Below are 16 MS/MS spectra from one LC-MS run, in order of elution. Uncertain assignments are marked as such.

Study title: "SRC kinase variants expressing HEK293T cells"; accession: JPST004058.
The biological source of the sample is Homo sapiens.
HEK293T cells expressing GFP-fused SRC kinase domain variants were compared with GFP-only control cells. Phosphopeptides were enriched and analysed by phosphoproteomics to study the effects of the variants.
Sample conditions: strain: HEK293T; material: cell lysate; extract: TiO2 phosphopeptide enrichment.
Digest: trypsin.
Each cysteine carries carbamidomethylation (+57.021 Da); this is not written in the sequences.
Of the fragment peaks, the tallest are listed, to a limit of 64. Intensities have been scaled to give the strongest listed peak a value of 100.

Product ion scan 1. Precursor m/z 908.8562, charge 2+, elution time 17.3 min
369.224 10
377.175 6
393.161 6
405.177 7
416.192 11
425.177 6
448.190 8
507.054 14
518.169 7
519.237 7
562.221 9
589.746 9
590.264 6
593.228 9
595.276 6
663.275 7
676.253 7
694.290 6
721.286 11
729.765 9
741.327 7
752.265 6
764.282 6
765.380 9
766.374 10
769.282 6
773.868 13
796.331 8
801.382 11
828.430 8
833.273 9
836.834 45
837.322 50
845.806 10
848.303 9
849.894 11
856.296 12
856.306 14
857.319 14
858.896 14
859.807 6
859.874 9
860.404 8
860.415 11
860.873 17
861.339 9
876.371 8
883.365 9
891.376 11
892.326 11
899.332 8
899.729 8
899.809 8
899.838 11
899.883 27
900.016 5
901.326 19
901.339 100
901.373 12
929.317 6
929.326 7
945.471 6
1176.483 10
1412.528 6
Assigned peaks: b4 (405.177) | y6 (676.253) | b8-18 (721.286) | b9 (796.331) | y18(2+) (836.834) | parent-98(2+) (859.874) | b10 (883.365) | parent-18(2+) (899.838) | y16 (1412.528)
Best candidate: GSPYGGGYGSGGGSGGY(+79.97)GSR - less likely or GSPYGGGYGSGGGSGGYGS(+79.97)R - less likely
The site of the modification is ambiguous.

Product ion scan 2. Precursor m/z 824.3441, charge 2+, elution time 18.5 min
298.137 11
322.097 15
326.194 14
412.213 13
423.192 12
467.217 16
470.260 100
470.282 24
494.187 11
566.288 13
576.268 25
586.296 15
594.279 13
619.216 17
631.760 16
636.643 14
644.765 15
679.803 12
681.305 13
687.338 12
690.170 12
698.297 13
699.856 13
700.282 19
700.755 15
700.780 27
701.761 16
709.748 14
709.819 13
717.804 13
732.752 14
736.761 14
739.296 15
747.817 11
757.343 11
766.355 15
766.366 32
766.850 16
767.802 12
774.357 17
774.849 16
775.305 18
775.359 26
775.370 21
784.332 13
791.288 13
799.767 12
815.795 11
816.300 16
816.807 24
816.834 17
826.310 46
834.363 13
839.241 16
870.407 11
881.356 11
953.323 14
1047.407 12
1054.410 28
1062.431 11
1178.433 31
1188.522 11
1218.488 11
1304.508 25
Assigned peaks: y4 (470.260) | b5-18 (576.268) | b5 (594.279) | b6 (681.305) | y13(2+) (767.802) | parent-98(2+) (775.359) | y9 (1054.410) | b10 (1178.433) | y11 (1304.508)
Best candidate: LTESYSSS(+79.97)QDPPEK - less likely or LTESYSS(+79.97)SQDPPEK - less likely or LTESYS(+79.97)SSQDPPEK - less likely
The site of the modification is ambiguous.

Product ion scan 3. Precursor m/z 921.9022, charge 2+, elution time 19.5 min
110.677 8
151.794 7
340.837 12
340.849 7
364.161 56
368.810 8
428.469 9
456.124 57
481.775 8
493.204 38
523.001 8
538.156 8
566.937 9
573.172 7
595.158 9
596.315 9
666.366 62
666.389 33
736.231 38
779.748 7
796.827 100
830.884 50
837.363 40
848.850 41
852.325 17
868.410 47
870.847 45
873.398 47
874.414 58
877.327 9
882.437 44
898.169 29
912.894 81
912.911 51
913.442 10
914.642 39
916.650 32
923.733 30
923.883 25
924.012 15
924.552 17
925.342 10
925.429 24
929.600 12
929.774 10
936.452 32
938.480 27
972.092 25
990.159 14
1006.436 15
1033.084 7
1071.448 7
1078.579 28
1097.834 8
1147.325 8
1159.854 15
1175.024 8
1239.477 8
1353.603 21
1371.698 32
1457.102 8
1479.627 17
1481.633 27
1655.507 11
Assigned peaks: no ion series assigned
Best candidate: unknown

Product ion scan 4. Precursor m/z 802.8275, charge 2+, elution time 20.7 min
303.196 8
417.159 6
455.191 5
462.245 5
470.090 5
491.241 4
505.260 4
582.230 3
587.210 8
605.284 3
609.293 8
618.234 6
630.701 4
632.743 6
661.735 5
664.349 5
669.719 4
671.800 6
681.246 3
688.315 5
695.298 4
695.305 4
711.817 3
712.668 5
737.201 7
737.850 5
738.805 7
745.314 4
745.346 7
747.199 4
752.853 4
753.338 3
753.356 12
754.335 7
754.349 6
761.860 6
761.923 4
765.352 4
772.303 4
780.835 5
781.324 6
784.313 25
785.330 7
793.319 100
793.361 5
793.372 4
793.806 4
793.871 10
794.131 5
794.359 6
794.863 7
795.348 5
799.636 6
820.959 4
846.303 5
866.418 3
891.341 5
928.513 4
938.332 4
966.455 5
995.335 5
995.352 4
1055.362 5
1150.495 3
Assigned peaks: b6 (609.293) | y5 (695.298) | parent-98(2+) (753.338) | parent-18(2+) (793.319) | parent-17(2+) (793.806) | b8-18 (891.341) | y6 (938.332) | y7 (995.352)
Best candidate: ELAGHTGY(+79.97)LSCCR with an M+1 precursor - less likely

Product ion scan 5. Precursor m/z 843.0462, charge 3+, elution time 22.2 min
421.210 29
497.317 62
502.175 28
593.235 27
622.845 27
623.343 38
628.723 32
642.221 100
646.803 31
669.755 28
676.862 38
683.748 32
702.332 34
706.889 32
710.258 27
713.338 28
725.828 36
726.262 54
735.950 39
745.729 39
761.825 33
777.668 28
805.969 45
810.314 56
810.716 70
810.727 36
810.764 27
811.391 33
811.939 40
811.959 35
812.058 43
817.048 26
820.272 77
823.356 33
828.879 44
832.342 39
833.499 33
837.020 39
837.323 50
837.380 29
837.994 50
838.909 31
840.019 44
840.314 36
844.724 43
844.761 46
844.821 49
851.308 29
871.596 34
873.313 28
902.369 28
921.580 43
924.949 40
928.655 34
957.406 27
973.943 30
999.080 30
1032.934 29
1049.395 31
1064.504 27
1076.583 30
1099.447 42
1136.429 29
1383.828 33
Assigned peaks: no ion series assigned
Best candidate: unassigned

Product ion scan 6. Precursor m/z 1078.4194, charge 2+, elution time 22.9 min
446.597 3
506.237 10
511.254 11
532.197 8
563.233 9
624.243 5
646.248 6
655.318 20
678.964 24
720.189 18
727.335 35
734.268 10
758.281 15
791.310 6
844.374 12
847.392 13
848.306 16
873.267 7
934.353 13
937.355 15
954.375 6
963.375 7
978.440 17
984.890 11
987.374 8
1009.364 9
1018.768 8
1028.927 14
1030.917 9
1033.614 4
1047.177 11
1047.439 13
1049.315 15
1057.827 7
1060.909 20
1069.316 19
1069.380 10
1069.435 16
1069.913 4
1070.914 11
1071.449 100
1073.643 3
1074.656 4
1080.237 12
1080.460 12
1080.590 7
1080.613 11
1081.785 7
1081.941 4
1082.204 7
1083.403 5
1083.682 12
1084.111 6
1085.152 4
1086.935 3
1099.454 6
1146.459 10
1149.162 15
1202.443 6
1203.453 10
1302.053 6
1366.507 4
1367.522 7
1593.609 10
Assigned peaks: y4 (532.197) | b6 (563.233) | b9 (791.310) | y10 (934.353) | b10-17 (937.355) | b10 (954.375) | parent-17(2+) (1069.913) | y14 (1202.443) | y18 (1593.609)
Best candidate: MGGPYGGGNYGPGGSGGSGGY(+79.97)GGR - less likely or MGGPYGGGNYGPGGSGGS(+79.97)GGYGGR - less likely or MGGPYGGGNYGPGGS(+79.97)GGSGGYGGR - less likely
The site of the modification is ambiguous.

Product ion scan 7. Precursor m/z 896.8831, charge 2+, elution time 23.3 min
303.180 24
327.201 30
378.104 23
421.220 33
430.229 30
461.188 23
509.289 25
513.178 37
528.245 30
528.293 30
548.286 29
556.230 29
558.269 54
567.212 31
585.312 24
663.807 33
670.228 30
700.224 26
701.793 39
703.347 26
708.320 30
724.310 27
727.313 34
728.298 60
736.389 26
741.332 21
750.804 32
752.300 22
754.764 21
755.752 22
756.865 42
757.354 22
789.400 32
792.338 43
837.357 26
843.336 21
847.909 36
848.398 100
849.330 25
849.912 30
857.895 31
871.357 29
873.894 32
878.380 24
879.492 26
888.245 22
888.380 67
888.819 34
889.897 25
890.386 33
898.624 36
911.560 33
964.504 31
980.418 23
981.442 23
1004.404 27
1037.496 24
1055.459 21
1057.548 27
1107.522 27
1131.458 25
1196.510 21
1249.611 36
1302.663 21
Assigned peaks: y8-17(2+) (430.229) | y5 (548.286) | parent-98(2+) (847.909) | parent-17(2+) (888.380)
Best candidate: QAY(+79.97)TGN(+0.98)NSSQIQAAMK - less likely or QAY(+79.97)TGNN(+0.98)SSQIQAAMK - less likely

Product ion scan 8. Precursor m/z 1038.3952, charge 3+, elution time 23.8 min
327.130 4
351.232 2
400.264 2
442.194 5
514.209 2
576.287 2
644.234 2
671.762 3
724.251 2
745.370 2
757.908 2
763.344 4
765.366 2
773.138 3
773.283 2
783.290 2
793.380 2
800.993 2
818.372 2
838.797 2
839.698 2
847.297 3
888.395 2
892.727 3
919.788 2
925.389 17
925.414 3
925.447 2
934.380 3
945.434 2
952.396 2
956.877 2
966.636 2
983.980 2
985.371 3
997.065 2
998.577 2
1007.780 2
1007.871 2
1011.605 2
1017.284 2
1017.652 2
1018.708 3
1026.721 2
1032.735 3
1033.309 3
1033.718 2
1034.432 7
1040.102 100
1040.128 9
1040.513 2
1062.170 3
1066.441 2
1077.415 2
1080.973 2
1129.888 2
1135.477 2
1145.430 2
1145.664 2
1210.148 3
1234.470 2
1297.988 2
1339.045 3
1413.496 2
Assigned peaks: b8 (763.344) | y9 (847.297) | parent-17(3+) (1032.735) | b11 (1066.441) | y13 (1145.430) | b27(2+) (1234.470)
Best candidate: SGNFGGSRN(+0.98)MGGPY(+79.97)GGGNYGPGGSGGSGGY(+79.97)GGR - less likely or SGN(+0.98)FGGSRNMGGPY(+79.97)GGGNYGPGGSGGSGGY(+79.97)GGR - less likely or SGNFGGSRNMGGPY(+79.97)GGGN(+0.98)YGPGGSGGSGGY(+79.97)GGR - less likely

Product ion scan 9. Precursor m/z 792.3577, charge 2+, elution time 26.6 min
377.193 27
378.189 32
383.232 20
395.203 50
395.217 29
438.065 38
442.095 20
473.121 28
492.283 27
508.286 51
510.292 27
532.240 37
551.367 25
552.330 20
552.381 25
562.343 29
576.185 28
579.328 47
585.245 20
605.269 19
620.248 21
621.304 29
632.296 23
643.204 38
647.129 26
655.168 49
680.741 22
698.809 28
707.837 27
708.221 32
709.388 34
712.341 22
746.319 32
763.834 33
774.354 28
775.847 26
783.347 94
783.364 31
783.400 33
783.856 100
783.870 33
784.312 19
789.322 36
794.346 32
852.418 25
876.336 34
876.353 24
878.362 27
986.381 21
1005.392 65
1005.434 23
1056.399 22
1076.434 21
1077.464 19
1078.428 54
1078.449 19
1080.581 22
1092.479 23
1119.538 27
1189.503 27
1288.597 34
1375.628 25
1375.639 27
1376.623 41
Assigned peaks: b4-18 (377.193) | b4 (395.203) | b5 (508.286) | b6 (579.328) | parent-18(2+) (783.347) | parent-17(2+) (783.856) | y6 (789.322) | b9 (852.418) | y7 (876.353) | y8 (1005.392) | y9 (1076.434) | y10 (1189.503) | y11 (1288.597) | y12 (1375.628) | y12 iso1 (1376.623)
Best candidate: HASVLAESGINY(+79.97)DK - almost certain
Modified residues: phosphorylation on Y12; Explained intensity: 33%; Backbone bonds with an ion: 8 of 13; Protein's organism: Homo sapiens

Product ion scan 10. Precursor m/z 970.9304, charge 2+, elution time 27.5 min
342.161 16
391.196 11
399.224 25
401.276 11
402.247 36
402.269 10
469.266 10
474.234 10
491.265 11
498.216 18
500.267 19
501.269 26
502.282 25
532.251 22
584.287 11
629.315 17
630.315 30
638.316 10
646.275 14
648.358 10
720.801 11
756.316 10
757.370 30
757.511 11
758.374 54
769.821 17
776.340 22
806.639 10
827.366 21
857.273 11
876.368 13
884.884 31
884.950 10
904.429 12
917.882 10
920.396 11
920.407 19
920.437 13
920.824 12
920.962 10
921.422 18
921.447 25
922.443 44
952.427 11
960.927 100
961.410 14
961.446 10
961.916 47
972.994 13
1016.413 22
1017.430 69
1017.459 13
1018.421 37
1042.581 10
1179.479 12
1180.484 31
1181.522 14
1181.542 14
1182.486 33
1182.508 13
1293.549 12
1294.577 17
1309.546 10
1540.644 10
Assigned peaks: y15(2+) (769.821) | b10 (920.437) | parent-98(2+) (921.447) | y9-98 (922.443) | parent-18(2+) (961.410) | parent-17(2+) (961.916) | b13 (1181.542)
Best candidate: RSSASLSGSSSSSSS(+79.97)SRSR with an M+1 precursor - less likely or RSSASLSGSSSSSS(+79.97)SSRSR with an M+1 precursor - less likely or RSSASLSGSSSSSSSS(+79.97)RSR with an M+1 precursor - less likely or RSSASLSGSSSSSSSSRS(+79.97)R with an M+1 precursor - less likely
The site of the modification is ambiguous.

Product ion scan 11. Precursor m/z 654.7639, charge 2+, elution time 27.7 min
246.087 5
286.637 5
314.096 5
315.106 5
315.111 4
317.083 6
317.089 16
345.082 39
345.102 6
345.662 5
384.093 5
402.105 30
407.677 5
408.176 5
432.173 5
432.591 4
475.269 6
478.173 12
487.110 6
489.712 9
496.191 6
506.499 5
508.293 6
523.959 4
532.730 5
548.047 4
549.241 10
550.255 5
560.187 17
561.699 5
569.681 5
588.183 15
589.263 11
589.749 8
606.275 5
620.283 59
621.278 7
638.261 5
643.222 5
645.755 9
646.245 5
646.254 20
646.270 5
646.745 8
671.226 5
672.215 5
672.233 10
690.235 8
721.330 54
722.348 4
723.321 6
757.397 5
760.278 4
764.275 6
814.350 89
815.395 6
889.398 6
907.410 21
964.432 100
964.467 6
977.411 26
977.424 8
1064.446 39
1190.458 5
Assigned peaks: a2 (317.089) | b2 (345.082) | b3-18 (384.093) | b3 (402.105) | y4 (549.241) | a4 (560.187) | b4 (588.183) | y5 (620.283) | parent-18(2+) (645.755) | parent-17(2+) (646.245) | b5-18 (671.226) | y6 (721.330) | b6 (760.278) | y7-18 (889.398) | y7 (907.410) | y8 (964.432)
Best candidate: TY(+79.97)GWTANMER - highly likely
Modified residues: phosphorylation on Y2; Explained intensity: 48%; Backbone bonds with an ion: 5 of 9

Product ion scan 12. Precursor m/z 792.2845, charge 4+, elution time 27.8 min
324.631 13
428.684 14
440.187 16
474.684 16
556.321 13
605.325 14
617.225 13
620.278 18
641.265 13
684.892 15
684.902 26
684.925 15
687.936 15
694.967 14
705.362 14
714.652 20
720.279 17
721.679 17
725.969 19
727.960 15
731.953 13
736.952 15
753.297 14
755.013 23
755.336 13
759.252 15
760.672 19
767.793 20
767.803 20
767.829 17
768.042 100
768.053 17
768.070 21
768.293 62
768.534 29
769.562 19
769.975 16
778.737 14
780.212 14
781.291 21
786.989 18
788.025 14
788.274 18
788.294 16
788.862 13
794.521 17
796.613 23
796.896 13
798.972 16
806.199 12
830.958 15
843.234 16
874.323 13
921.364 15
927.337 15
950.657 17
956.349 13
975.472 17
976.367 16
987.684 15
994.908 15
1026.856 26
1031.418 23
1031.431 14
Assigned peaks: no ion series assigned
Best candidate: no peptide assigned

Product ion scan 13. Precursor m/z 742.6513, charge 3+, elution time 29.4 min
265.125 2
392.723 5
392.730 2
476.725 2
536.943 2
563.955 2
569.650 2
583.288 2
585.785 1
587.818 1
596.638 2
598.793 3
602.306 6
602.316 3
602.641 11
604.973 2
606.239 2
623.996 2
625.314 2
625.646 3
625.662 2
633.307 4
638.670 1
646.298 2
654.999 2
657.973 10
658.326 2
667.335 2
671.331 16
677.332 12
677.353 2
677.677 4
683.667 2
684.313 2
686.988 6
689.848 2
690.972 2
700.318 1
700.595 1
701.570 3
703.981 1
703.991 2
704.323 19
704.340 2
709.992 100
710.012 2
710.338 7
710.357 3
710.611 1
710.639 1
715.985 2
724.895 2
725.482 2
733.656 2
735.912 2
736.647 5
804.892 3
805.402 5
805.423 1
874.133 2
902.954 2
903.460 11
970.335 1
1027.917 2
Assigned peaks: y6(2+) (392.723) | y15(3+) (602.306) | y15(3+) iso1 (602.641) | y10(2+) (633.307) | y16(3+) (657.973) | y11(2+) (689.848) | parent-98(3+) (709.992) | parent-18(3+) (736.647) | y13(2+) (804.892) | y15(2+) (902.954)
Best candidate: S(+79.97)SS(+79.97)PVTELASRS(+79.97)PIRQDR - less likely or SS(+79.97)S(+79.97)PVTELASRS(+79.97)PIRQDR - less likely or S(+79.97)S(+79.97)SPVTELASRS(+79.97)PIRQDR - less likely
The site of the modification is ambiguous.

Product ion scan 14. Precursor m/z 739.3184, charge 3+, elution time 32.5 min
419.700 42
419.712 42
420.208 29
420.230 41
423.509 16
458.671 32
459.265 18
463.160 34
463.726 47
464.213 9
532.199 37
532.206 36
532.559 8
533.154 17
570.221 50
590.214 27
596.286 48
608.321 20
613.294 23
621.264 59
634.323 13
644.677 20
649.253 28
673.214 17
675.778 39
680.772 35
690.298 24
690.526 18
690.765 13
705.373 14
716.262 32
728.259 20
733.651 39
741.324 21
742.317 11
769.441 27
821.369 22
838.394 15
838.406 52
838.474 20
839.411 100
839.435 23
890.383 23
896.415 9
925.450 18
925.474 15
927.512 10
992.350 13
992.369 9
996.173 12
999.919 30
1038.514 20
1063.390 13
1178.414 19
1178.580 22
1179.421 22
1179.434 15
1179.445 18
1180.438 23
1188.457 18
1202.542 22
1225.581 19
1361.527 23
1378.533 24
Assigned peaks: y8(2+) (419.712) | b8(2+) (532.206) | y5 (613.294) | int PAGHEE (621.264) | b11-18(2+) (680.772) | parent-17(3+) (733.651) | y8-17 (821.369) | y8 (838.406) | y9 (925.450) | b7 (992.369) | b17(2+) (999.919) | y10 (1038.514) | b8 (1063.390) | b9 (1178.414) | b9 iso1 (1179.421) | b11-17 (1361.527) | b11 (1378.533)
Best candidate: RFSGWY(+79.97)DADLSPAGHEEAK - about even

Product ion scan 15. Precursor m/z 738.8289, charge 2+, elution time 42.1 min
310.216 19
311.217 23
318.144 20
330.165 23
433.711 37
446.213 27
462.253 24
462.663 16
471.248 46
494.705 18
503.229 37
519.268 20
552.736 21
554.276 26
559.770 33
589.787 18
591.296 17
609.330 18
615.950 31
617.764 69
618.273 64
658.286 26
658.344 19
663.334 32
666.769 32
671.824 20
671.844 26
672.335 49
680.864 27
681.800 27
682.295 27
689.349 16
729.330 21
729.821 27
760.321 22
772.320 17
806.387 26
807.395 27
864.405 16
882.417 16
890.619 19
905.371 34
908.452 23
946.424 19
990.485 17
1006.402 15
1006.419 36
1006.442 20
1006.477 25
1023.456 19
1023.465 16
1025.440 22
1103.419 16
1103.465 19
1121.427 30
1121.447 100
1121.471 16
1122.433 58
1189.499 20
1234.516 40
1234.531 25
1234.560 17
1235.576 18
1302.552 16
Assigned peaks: int LDT (330.165) | y4 (462.253) | b4 (471.248) | y8-18(2+) (494.705) | b5-18 (554.276) | y5 (591.296) | y10(2+) (617.764) | parent-18(2+) (729.821) | y7-98 (807.395) | y7 (905.371) | y8-98 (908.452) | y8 (1006.419) | y9-98 (1023.465) | y9-18 (1103.419) | y9 (1121.447) | y10 (1234.516)
Best candidate: ELLDTS(+79.97)FEDLSK - almost certain
Modified residues: phosphorylation on S6; Explained intensity: 32%; Backbone bonds with an ion: 6 of 11; Protein's organism: Homo sapiens

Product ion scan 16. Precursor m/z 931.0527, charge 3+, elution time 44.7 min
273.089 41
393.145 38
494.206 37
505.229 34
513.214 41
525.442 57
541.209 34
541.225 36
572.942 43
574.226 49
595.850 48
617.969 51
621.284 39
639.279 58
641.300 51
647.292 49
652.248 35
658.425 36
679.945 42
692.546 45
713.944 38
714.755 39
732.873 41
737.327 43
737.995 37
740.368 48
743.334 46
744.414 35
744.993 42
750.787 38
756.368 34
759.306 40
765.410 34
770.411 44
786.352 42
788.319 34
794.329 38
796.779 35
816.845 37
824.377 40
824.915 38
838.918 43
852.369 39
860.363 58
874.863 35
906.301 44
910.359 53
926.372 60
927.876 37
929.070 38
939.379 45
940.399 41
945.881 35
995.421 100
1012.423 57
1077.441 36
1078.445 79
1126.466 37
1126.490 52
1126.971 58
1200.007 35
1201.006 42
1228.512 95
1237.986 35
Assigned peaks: b4 (393.145) | b6 (639.279) | b13-17(2+) (750.787) | b13(2+) (759.306) | y14(2+) (816.845) | y17(2+) (1012.423) | y19(2+) (1126.466) | y19(2+) iso1 (1126.971) | y20(2+) (1200.007) | y21(2+) (1228.512)
Best candidate: N(+0.98)GYGFVEFEDSRDADDAVY(+79.97)ELNGK - more likely than not